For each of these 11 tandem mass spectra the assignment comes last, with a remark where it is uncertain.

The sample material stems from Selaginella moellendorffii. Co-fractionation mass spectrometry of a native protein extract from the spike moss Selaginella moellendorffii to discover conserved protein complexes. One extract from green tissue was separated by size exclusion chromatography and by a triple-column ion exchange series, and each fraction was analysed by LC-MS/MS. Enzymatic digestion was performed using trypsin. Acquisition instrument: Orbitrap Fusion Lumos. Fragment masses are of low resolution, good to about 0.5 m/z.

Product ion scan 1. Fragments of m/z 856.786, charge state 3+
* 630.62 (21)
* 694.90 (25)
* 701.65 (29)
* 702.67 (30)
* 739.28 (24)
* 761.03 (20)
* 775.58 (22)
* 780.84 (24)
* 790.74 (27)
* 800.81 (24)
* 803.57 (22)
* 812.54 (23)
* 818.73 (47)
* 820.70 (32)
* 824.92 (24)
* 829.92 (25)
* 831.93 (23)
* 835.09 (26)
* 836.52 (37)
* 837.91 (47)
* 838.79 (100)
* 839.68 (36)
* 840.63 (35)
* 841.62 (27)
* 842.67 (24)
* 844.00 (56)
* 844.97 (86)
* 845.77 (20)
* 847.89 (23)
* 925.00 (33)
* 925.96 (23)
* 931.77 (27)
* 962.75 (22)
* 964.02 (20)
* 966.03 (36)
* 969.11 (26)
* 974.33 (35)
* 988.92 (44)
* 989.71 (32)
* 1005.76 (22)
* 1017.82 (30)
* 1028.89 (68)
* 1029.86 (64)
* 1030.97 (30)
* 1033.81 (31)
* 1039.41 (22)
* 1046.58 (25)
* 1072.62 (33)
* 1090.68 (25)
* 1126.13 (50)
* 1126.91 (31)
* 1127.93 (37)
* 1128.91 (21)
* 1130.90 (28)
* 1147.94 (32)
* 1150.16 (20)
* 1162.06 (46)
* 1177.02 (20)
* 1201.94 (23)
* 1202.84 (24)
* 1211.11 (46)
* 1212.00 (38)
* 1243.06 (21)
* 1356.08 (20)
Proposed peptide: SYGVNVVVGIN[Deamidated]VFATDTEAELAAVK with an M+1 precursor
Match confidence: 0.60
Close rivals: nothing close
Peak assignments: b22++ = 1126.13, b8+ = 818.73, b23++ = 1162.06, b10+ = 988.92, y11+ = 1147.94, y7+ = 701.65, y22++ or y11-NH3+ = 1130.90, y15++ or a8+ = 790.74, y9+ = 931.77, b21++ = 1090.68, b12+ = 1202.84, y6+ = 630.62

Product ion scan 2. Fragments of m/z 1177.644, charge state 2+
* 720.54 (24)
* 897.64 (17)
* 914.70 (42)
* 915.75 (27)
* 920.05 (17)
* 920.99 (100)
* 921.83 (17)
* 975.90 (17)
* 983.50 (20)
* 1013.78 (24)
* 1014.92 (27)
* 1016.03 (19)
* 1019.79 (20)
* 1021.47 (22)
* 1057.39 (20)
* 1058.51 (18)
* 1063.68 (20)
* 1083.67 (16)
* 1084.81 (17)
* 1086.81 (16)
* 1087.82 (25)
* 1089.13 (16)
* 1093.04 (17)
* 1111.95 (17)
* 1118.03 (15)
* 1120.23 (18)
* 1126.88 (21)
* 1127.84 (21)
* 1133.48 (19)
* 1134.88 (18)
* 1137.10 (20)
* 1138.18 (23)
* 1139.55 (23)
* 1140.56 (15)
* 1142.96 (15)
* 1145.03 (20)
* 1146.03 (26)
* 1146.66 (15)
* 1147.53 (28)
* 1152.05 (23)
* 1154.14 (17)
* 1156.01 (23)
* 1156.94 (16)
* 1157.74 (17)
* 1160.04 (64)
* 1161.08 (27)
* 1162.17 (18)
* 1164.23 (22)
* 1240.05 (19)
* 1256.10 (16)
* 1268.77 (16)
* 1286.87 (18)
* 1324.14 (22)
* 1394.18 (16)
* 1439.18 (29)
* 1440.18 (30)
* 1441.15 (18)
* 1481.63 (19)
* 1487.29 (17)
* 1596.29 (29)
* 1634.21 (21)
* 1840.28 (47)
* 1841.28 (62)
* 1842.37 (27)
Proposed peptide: DLTSGTLAGVAQLLVGHPFDTIK with an M+1 precursor
Match confidence: 0.45
Close rivals: nothing close
Peak assignments: y8+ = 914.70, b15+ = 1440.18, y13+ = 1439.18, y6+ = 720.54, y9+ = 1013.78, y10+ = 1126.88, b17+ = 1634.21, y11+ = 1240.05, b15+ isotope = 1441.15, b10-H2O+ or y8-NH3+ = 897.64

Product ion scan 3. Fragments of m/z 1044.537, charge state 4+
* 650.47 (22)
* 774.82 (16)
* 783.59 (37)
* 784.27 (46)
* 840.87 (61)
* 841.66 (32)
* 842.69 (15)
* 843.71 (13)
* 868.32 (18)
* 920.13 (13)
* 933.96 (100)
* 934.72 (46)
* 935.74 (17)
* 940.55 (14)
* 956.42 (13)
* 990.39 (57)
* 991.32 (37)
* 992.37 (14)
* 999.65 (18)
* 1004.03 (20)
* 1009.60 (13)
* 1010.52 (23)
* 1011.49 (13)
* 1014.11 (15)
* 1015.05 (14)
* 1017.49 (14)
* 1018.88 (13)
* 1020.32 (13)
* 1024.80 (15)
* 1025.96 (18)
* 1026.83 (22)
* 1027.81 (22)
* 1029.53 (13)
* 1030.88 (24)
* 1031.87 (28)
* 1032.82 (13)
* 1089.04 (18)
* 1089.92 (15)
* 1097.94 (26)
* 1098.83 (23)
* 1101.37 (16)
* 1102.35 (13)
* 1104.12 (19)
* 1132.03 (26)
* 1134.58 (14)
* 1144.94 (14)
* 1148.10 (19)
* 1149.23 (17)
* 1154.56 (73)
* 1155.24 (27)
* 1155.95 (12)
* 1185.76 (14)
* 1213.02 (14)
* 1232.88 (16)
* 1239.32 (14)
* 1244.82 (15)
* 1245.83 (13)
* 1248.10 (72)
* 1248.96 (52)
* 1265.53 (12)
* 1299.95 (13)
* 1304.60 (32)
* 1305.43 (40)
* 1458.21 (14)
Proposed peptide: RPASNMDPYVVTSM[Oxidation]IAETTILWN[Deamidated]PPTETENVVKPINK with an M+2 precursor
Match confidence: 0.15
Close rivals: RPASNMDPYVVTSM[Oxidation]IAETTILWNPPTETENVVKPIN[Deamidated]K with an M+2 precursor, probability 0.10; RPASNMDPYVVTSM[Oxidation]IAETTILWNPPTETEN[Deamidated]VVKPINK with an M+2 precursor, probability 0.10
Peak assignments (best match): y16++ = 933.96, b21++ = 1154.56, y22++ = 1248.10, y15++ = 840.87, b18++ = 990.39, b14++ or y14++ = 783.59, b23++ or y23++ = 1304.60, y19++ or b20++ = 1097.94, y20++ = 1148.10, y21++ = 1213.02

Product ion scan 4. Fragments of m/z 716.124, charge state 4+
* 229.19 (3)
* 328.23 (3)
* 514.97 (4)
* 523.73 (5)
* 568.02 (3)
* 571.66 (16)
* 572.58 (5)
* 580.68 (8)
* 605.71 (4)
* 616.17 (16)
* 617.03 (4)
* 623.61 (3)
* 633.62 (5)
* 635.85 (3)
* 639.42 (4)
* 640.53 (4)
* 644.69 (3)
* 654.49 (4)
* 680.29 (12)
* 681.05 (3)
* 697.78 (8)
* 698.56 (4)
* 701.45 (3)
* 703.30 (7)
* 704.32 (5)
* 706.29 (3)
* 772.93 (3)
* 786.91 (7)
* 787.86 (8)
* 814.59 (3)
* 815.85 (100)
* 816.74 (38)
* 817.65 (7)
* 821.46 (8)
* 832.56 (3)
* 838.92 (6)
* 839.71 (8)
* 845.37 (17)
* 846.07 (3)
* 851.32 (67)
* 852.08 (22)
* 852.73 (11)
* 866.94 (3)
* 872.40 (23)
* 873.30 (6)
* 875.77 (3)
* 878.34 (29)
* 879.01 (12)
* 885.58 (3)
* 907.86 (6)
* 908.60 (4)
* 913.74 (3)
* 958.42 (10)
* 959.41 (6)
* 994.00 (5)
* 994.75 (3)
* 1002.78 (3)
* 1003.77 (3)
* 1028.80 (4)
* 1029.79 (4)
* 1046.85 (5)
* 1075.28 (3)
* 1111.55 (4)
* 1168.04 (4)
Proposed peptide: DIVAQIAYATIAGDVIM[Oxidation]AAAYAHELPR with an M+2 precursor
Match confidence: 0.98
Close rivals: nothing close
Elemental formula: C128H203N33O39S
Share of listed intensity explained: 41%
Peak assignments: y15++ = 815.85, y16++ = 851.32, b17-H2O++ or y25-NH3+++ = 872.40, b12++ = 616.17, y12++ = 680.29, y18++ = 958.42, y14++ = 786.91, b2+ = 229.19, y7+ = 885.58, y20++ = 1075.28, b3+ = 328.23

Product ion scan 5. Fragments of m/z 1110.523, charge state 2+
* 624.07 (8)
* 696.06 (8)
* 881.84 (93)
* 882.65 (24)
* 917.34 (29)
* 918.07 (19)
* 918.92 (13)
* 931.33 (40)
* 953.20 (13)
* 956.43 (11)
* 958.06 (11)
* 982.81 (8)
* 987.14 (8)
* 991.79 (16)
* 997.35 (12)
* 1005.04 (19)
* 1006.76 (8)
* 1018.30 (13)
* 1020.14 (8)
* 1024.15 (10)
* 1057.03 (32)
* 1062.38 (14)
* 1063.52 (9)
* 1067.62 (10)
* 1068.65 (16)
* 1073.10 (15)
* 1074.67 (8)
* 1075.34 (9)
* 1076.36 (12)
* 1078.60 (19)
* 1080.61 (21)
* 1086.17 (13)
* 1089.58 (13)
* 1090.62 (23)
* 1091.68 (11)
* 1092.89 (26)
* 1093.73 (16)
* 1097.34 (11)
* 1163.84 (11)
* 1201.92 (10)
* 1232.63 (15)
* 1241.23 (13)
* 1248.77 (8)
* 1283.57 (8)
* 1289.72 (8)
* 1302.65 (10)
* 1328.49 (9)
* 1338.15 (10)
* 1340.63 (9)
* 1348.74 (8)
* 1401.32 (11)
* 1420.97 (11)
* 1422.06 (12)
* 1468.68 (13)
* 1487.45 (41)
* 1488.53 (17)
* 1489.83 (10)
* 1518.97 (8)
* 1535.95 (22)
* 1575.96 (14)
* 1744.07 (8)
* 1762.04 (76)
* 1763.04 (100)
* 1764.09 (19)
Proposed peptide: no confident match

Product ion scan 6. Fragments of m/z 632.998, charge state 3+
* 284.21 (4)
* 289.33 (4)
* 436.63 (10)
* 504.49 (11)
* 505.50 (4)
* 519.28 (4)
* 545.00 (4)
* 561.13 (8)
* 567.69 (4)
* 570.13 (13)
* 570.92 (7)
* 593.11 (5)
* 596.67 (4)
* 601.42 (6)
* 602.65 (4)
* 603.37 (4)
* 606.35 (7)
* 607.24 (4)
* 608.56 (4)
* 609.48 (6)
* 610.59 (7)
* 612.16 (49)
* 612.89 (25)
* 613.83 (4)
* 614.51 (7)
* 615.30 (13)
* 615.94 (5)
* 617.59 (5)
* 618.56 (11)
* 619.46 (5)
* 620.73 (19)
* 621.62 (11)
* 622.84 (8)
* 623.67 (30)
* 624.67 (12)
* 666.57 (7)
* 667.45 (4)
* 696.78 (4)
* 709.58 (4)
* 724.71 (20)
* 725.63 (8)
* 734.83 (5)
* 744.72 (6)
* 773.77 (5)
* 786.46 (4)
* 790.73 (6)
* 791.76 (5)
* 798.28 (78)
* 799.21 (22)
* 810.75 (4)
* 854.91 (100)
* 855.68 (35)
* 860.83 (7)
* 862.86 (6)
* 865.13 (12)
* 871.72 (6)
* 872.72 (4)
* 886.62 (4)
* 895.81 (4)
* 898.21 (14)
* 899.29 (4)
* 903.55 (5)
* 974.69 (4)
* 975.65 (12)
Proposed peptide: TSLFDLLESTLTYQHK with an M+1 precursor
Match confidence: 0.95
Close rivals: nothing close
Elemental formula: C86H134N20O28
Share of listed intensity explained: 31%
Peak assignments: y14++ = 854.91, y13++ = 798.28, y12++ = 724.71, y15++ = 898.21, y14+++ = 570.13

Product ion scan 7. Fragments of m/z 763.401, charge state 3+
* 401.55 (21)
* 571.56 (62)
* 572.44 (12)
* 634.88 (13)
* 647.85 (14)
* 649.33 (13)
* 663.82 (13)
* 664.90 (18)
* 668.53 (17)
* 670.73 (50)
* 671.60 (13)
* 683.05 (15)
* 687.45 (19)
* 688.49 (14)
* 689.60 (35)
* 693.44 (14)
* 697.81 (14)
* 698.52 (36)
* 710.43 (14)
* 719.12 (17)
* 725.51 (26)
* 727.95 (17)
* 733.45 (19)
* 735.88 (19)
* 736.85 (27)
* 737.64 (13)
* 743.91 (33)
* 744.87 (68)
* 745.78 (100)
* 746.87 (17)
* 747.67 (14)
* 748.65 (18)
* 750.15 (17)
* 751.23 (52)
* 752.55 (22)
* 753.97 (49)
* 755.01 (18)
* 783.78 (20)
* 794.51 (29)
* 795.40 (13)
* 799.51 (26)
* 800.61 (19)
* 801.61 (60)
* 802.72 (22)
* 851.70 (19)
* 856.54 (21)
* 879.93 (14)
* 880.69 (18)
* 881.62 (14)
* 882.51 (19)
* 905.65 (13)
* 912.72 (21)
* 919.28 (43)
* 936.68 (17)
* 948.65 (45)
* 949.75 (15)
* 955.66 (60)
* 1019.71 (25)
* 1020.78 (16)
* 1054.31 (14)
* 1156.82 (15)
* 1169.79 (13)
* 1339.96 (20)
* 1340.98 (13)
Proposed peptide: ALEDSLAVLEQVAFPIDVSDR with an M+1 precursor
Match confidence: 0.90
Close rivals: nothing close
Elemental formula: C101H163N25O35
Share of listed intensity explained: 33%
Peak assignments: y13++ = 744.87, y7+ = 801.61, b13++ = 670.73, y8+ = 948.65, b14++ = 743.91, y14++ = 794.51, b8+ = 799.51, y9+ = 1019.71, y7+ isotope = 802.72, b9+ = 912.72, y7++ = 401.55, b15-H2O++ = 783.78, b13+ = 1339.96, y6-NH3+ = 687.45, y9+ isotope = 1020.78, y8+ isotope = 949.75, b11+ = 1169.79, b13+ isotope = 1340.98

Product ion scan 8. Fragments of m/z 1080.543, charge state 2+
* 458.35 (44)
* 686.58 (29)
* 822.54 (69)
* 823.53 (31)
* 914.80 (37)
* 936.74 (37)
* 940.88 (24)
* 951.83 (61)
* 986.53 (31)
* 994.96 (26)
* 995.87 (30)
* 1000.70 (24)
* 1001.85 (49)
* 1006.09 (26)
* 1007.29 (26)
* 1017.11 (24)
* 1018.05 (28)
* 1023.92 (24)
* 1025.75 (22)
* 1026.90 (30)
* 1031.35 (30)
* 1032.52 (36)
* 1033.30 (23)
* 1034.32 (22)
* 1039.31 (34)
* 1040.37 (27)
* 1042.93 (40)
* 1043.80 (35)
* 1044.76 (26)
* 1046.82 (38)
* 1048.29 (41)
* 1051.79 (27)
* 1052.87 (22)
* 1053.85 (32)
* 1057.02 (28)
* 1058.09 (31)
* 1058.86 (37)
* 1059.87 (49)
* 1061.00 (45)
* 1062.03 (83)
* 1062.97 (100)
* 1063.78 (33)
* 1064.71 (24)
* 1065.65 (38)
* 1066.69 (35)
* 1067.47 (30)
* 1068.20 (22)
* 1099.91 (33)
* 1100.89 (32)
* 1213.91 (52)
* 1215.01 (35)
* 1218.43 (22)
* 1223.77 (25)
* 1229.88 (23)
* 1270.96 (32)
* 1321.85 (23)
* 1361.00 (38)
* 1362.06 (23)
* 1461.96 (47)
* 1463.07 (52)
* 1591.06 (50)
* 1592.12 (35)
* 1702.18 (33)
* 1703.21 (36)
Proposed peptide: IGSPTIETFNGQEVEVWPR with an M+1 precursor
Match confidence: 0.99
Close rivals: nothing close
Elemental formula: C97H147N25O31
Share of listed intensity explained: 29%
Peak assignments: y16++ = 951.83, y12+ isotope = 1463.07, y10+ = 1213.91, y13+ = 1591.06, y12+ = 1461.96, y8+ = 1042.93, y11+ = 1361.00, y7+ = 914.80, b16+ isotope = 1703.21, y13+ isotope = 1592.12, y10+ isotope = 1215.01, b16+ = 1702.18, y9+ = 1099.91, y5+ = 686.58, y18++ = 1023.92, y11+ isotope = 1362.06, y8-NH3+ = 1025.75

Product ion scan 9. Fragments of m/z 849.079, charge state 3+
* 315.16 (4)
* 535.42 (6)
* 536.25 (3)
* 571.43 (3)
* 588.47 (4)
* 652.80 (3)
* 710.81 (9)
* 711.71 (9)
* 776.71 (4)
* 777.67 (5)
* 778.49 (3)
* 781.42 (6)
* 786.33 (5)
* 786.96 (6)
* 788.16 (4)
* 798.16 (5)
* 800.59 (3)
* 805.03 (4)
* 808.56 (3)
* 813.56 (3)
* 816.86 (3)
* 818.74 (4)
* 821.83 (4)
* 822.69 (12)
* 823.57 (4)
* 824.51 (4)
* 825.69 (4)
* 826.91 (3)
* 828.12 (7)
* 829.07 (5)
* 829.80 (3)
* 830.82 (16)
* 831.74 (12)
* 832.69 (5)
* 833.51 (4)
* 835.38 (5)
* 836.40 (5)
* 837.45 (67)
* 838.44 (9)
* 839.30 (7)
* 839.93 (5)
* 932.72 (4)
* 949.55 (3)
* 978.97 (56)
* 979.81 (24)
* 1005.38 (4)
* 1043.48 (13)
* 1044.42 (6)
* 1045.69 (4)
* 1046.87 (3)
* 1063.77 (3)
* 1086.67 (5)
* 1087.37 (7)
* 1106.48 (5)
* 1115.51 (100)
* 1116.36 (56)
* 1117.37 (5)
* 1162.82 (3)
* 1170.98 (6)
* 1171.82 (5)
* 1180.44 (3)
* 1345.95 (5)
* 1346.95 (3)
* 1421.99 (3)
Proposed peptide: WQGSEPSQAVVASGSHTDAIPYAGK with an M+2 precursor
Match confidence: 0.55
Close rivals: WQGSEPSQ[Deamidated]AVVASGSHTDAIPYAGK with an M+1 precursor, probability 0.30
Deamidation and a 13C precursor both add about 1 Da.
Peak assignments (best match): y23++ = 1115.51, y20++ = 978.97, y21++ = 1043.48, y17++ = 822.69, y5+ = 535.42, y16++ = 786.96, y22++ = 1086.67, b16++ = 805.03, b2+ = 315.16, y5+ isotope = 536.25

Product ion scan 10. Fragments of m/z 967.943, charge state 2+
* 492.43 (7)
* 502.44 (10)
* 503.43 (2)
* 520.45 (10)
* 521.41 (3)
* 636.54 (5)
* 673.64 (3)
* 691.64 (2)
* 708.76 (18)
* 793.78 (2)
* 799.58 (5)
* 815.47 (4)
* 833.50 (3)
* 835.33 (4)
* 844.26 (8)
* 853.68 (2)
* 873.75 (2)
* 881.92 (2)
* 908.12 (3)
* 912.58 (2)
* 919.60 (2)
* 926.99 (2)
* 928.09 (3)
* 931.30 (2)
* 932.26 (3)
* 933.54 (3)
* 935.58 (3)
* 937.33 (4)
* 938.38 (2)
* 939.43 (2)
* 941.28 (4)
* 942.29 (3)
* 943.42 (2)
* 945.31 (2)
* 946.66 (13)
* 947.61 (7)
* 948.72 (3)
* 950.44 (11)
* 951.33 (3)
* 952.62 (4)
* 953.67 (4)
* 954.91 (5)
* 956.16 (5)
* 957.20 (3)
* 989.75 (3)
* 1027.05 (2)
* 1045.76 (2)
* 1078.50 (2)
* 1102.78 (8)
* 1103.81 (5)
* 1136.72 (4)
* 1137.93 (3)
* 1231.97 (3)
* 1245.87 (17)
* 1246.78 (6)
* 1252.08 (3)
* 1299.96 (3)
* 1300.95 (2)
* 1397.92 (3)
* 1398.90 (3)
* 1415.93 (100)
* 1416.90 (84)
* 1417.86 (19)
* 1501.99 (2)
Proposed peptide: FTTGIPSEGVFYSDSN[Deamidated]GR
Match confidence: 0.90
Close rivals: nothing close
Elemental formula: C85H123N21O31
Share of listed intensity explained: 63%
Peak assignments: y13+ = 1415.93, y13+ isotope = 1416.90, y13++ = 708.76, y8+ = 946.66, b5+ = 520.45, b5-H2O+ = 502.44, y10+ = 1102.78, y8+ isotope = 947.61, a5+ = 492.43, y7+ = 799.58, y10+ isotope = 1103.81, y6+ = 636.54, b11+ = 1136.72, y13-H2O+ = 1397.92, b12+ = 1299.96, b5+ isotope = 521.41, b10+ = 989.75, y9+ = 1045.76, b5-H2O+ isotope = 503.43, b14+ = 1501.99, b12+ isotope = 1300.95

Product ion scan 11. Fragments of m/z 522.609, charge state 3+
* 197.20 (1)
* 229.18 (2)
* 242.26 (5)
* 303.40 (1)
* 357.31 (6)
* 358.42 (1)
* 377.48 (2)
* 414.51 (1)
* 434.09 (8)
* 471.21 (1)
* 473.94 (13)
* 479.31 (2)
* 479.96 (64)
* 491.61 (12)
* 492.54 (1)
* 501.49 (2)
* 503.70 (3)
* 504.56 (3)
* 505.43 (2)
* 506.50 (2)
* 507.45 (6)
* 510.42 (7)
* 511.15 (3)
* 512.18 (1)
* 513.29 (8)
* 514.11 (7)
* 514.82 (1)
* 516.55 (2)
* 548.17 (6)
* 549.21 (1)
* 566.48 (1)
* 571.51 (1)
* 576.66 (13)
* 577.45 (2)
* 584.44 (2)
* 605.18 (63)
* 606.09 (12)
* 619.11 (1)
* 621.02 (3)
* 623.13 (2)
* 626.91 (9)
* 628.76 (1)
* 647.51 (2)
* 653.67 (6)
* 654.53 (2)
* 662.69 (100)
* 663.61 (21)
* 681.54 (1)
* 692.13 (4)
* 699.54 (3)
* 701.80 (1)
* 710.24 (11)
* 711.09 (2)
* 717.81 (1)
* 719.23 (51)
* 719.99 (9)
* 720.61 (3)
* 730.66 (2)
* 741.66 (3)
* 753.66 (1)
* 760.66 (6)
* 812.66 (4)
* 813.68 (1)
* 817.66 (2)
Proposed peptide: GALDGGLDIPHSEKR with an M+1 precursor
Match confidence: 0.99
Close rivals: nothing close
Elemental formula: C66H109N21O23
Share of listed intensity explained: 70%
Peak assignments: y12++ = 662.69, y13+++ = 479.96, y11++ = 605.18, y13++ = 719.23, y13-H2O+++ = 473.94, y10++ = 576.66, y8++ = 491.61, y13-H2O++ = 710.24, y7++ = 434.09, b4+ = 357.31, y9++ = 548.17, b3+ = 242.26, b9+ = 812.66, b8+ = 699.54, y6++ = 377.48, b7+ = 584.44, b9+ isotope = 813.68, b4+ isotope = 358.42